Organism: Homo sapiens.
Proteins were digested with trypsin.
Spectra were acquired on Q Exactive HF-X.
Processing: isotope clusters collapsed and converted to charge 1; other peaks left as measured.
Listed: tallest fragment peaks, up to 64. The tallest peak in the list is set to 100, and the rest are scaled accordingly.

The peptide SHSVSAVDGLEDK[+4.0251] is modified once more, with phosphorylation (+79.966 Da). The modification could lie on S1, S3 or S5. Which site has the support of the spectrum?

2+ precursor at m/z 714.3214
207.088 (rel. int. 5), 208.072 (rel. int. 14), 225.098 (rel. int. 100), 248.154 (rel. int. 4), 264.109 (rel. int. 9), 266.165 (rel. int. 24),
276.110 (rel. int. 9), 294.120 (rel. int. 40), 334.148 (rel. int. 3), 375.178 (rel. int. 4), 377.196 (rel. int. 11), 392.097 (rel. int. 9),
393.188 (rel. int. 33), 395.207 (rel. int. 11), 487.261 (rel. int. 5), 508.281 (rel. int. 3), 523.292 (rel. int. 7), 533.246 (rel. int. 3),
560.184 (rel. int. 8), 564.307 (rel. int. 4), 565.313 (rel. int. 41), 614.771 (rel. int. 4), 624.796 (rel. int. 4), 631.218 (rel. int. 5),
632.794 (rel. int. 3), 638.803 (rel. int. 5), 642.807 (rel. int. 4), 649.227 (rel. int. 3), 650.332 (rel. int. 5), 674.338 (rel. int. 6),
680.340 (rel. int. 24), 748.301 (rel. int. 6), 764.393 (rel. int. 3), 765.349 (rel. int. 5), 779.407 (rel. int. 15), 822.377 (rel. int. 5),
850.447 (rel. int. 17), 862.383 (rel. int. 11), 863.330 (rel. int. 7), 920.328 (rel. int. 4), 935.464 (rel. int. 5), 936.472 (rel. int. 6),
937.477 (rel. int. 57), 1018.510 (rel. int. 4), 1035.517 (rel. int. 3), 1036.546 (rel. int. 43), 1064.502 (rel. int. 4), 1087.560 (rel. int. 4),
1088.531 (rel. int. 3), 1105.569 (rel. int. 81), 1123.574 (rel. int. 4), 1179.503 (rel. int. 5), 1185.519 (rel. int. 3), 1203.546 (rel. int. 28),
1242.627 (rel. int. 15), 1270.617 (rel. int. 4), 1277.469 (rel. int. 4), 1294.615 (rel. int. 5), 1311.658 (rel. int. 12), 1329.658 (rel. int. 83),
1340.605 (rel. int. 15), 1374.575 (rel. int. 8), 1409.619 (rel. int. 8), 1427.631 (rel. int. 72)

On the basis of b2 at 225.098, y11 at 1203.546 and y12 at 1340.605, the site that fits is S3, not S1. What is seen for b3 at 392.097, y9 at 937.477 and y10 at 1036.546 fits S3 and does not fit S5. The site turns out to be S3: SHS[+79.9663]VSAVDGLEDK[+4.0251].

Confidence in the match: 99%
Peaks accounted for: 266.165 [y2] | 395.207 [y3] | 565.313 [y5] | 680.340 [y6] | 779.407 [y7] | 850.447 [y8] | 937.477 [y9] | 1036.546 [y10] | 1203.546 [y11] | 1340.605 [y12] | 225.098 [b2] | 392.097 [b3] | 748.301 [b7] | 863.330 [b8] | 248.154 [y2-H2O] | 377.196 [y3-H2O] | 1105.569 [y11-H3PO4] | 1242.627 [y12-H3PO4] | 207.088 [b2-H2O] | 294.120 [b3-H3PO4] | 393.188 [b4-H3PO4] | 560.184 [b5-H2O] | 631.218 [b6-H2O] | 650.332 [b7-H3PO4] | 765.349 [b8-H3PO4] | 822.377 [b9-H3PO4] | 935.464 [b10-H3PO4] | 1064.502 [b11-H3PO4] | 1427.631 [prec]